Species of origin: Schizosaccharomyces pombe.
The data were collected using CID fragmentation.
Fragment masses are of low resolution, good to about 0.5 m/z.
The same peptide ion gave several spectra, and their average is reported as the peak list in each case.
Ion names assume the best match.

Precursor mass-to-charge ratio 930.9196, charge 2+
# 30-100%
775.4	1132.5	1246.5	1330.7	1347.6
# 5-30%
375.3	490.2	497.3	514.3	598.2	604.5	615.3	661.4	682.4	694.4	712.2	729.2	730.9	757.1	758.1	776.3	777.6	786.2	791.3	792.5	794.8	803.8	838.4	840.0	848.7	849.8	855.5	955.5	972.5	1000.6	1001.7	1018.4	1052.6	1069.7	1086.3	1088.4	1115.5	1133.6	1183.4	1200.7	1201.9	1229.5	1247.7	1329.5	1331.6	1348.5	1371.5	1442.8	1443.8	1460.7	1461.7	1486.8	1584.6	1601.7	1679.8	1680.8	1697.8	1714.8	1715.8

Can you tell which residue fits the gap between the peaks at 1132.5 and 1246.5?
Subtraction gives 114.0, which matches the residue mass of asparagine (N) (114.0).

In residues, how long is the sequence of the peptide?
Length: 17 residues.

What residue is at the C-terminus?
The residue is lysine (K).

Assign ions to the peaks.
{"y3": 375.3, "y4": 490.2, "y5": 604.5, "y6": 661.4, "y7": 775.4, "y9": 1018.4, "y10": 1132.5, "y11": 1246.5, "y12": 1347.6, "y13": 1460.7, "y13 2+": 730.9, "y14 2+": 794.8, "y15 2+": 838.4, "b5": 514.3, "b6": 615.3, "b9": 972.5, "b11": 1200.7, "b13": 1371.5, "b14": 1486.8, "b15": 1601.7, "b16": 1714.8, "y10-NH3": 1115.5, "y11-NH3": 1229.5, "y13-H2O": 1442.8, "b5-NH3": 497.3, "b6-NH3": 598.2, "b9-NH3": 955.5, "b15-NH3": 1584.6, "b16-NH3": 1697.8, "y7 isotope": 776.3, "y10 isotope": 1133.6, "y11 isotope": 1247.7, "y12 isotope": 1348.5, "y13 isotope": 1461.7, "b16 isotope": 1715.8}

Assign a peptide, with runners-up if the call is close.
1. NASQITNNENNGNDDIK (99%)

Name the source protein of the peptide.
Uncharacterized WD repeat-containing protein C3H5.08c (SPAC3H5.08c, Q6LA54), residues 756 to 772.

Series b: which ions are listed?
b5, b6, b9, b11, b13, b14, b15 and b16.

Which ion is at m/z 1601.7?
The peak at m/z 1601.7 belongs to b15, i.e. the first 15 residues (NASQITNNENNGNDD), charge 1+.